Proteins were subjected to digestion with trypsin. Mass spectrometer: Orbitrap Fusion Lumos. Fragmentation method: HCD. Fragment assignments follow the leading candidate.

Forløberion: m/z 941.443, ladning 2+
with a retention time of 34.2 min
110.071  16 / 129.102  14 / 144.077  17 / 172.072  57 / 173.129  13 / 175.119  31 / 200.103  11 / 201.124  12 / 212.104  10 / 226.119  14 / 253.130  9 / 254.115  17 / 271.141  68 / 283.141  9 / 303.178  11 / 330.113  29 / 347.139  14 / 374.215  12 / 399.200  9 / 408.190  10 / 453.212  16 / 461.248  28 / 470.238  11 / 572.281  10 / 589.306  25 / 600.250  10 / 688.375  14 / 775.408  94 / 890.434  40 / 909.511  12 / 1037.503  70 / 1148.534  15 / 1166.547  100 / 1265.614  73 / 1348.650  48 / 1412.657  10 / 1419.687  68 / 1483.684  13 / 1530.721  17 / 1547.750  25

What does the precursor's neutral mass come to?
1880.871 Da; that is (m/z − 1.00728) times 2.

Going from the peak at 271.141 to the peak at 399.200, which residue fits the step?
Difference 128.059, in line with glutamine (Q) (residue mass 128.059).

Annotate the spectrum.
175.119 (y1 +R), 303.178 (y2 +Q), 374.215 (y3 +A), 461.248 (y4 +S), 589.306 (y5 +Q), 688.375 (y6 +V), 775.408 (y7 +S), 890.434 (y8 +D), 1037.503 (y9 +F), 1166.547 (y10 +E), 1265.614 (y11 +V), 1412.657 (y12 +M[+15.9949]), 1483.684 (y13 +A), 172.072 (b2 +NG), 271.141 (b3 +V), 399.200 (b4 +Q), 470.238 (b5 +A), 572.281 (y5-NH3), 1148.534 (y10-H2O), 1348.650 (y12-CH4SO), 1419.687 (y13-CH4SO), 1547.750 (y14-CH4SO), 253.130 (b3-H2O), 254.115 (b3-NH3), 453.212 (b5-NH3), 600.250 (b6-NH3), 144.077 (a2), 200.103 (internal-QA), 347.139 (internal-QAM[+15.9949])

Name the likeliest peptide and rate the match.
NGVQAM[+15.9949]VEFDSVQSAQR, very strong

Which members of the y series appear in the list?
y1, y2, y3, y4, y5, y6, y7, y8, y9, y10, y11, y12 and y13.

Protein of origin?
Heterogeneous nuclear ribonucleoprotein L (HNRNPL, P14866), residues 230 to 246.

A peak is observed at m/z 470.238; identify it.
m/z 470.238 corresponds to b5, i.e. the first 5 residues (NGVQA), charge 1+.